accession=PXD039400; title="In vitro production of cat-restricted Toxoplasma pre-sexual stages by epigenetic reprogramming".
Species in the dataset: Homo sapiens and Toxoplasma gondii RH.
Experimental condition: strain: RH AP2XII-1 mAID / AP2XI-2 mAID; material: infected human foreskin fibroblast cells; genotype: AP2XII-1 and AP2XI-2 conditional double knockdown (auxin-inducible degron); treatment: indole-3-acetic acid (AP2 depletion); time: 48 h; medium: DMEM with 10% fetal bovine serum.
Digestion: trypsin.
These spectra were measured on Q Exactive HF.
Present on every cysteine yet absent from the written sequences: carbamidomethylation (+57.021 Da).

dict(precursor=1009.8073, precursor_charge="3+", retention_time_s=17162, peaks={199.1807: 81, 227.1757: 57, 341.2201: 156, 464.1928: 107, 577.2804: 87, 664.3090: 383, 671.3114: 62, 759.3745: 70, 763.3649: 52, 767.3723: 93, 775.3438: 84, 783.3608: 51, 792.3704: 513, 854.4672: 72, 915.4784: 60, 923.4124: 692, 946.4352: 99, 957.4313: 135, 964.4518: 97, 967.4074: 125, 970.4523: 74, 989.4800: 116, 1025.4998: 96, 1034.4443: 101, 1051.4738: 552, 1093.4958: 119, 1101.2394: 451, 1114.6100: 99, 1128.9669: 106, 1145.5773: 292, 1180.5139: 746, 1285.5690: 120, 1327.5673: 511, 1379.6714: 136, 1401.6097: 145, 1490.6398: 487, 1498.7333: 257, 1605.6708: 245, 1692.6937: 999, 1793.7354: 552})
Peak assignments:
464.1928  y3 +CER
577.2804  y4 +L
664.3090  y5 +S
792.3704  y6 +Q
923.4124  y7 +M
1051.4738  y8 +Q
1180.5139  y9 +E
1327.5673  y10 +F
1490.6398  y11 +Y
1605.6708  y12 +D
1692.6937  y13 +S
1793.7354  y14 +T
227.1757  b2 +LL
341.2201  b3 +N
775.3438  y6-NH3
1034.4443  y8-NH3
1285.5690  y21-H2O++
199.1807  a2
Sequence: LLNVEWAAISHTSDYFEQMQSLCER
ID confidence: very strong, 99%
PTMs: only the fixed ones | Formula: C132H199N35O43S2 | Theoretical neutral mass: 3026.3902 Da | Precursor mass error: +3.2 ppm | Backbone bonds with an ion: 14 of 24 | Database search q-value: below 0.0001 | Precursor neutral mass: 3026.400 Da | Stretches of unproven order: V4-H11, C23-R25